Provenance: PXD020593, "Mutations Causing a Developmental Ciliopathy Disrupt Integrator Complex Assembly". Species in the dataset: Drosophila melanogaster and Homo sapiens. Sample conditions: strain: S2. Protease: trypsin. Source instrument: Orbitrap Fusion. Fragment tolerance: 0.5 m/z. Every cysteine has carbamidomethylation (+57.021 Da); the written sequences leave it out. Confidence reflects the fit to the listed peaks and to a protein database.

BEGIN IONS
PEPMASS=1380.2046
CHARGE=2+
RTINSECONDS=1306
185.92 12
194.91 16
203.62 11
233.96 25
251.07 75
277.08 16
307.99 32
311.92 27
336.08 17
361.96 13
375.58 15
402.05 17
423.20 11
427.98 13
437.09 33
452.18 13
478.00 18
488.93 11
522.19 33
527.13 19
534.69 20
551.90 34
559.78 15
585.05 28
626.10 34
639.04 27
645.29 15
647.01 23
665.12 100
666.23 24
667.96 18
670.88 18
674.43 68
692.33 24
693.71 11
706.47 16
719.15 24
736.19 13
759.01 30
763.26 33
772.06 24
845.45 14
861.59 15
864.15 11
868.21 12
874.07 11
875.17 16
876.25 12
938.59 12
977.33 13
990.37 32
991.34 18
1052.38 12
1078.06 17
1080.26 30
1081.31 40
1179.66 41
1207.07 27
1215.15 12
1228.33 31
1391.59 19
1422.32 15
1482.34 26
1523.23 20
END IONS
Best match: LHGEIDPVENYTIVVPQPTHQSSAK (prob. 90%)
Modifications: none
Theoretical neutral mass: 2758.3926 Da
Matched intensity: 33%
Bond coverage: 9 of 24
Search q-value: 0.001
Protein: Integrator complex subunit 6 (IntS6, Q9W485)
Position in protein: 538-562
Taxon: Drosophila melanogaster
Neutral mass: 2758.395 Da
Residues the ladder does not order: L1-H2, I5-D6, P7-E9, N10-T12, I13-V14, P16-S22, S23-K25
Peak assignments: y10 at 1080.26, y11 at 1179.66, y13 at 1391.59, b2 at 251.07, b3 at 307.99, b4 at 437.09, b6 at 665.12, b9 at 990.37, b22++ at 1228.33, b6-H2O at 647.01, a5 at 522.19, b6 isotope at 666.23, b9 isotope at 991.34